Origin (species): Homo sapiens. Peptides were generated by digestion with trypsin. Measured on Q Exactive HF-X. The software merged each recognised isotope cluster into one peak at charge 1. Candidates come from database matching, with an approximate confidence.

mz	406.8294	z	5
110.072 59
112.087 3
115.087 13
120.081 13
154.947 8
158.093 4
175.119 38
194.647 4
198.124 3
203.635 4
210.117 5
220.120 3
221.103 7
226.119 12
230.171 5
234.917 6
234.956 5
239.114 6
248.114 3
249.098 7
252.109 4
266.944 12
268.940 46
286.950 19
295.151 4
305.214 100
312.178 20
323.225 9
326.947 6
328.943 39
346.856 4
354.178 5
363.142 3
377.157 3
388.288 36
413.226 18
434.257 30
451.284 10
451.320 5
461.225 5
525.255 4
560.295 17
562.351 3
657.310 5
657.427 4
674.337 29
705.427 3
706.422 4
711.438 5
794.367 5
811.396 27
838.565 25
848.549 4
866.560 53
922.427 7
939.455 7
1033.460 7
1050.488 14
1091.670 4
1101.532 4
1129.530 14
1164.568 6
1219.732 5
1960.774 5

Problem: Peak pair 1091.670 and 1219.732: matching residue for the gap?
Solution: The residue matching the gap of 128.062 is glutamine (Q), residue mass 128.059.

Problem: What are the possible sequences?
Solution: (+304.21)-EK(+304.21)PQQHNFTHR
Probability: 99%

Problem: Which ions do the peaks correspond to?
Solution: 110.072 is Imm-H | 112.087 is Imm-R-NH3 | 120.081 is Imm-F | 158.093 is y1-NH3 | 175.119 is y1 | 198.124 is int. PQ-CO | 221.103 is int. TH-H2O | 226.119 is int. PQ | 239.114 is int. TH | 252.109 is int. HN | 295.151 is y2-NH3 | 305.214 is intact tag | 312.178 is y2 | 354.178 is int. PQQ | 413.226 is y3 | 434.257 is b1 | 461.225 is y7-H2O^2 | 525.255 is y8-H2O^2 | 560.295 is y4 | 657.310 is y5-NH3 | 674.337 is y5 | 794.367 is y6-NH3 | 811.396 is y6 | 838.565 is a2 | 848.549 is b2-H2O | 866.560 is b2 | 922.427 is y7-NH3 | 939.455 is y7 | 1050.488 is y8-NH3 | 1091.670 is b4 | 1164.568 is y9 | 1219.732 is b5

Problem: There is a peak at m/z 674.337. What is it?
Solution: The identity of the m/z 674.337 peak is y5: the last 5 residues (NFTHR), charge 1+.

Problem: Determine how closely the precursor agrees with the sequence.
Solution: The calculated m/z is 406.8293, so the error is +0.2 ppm.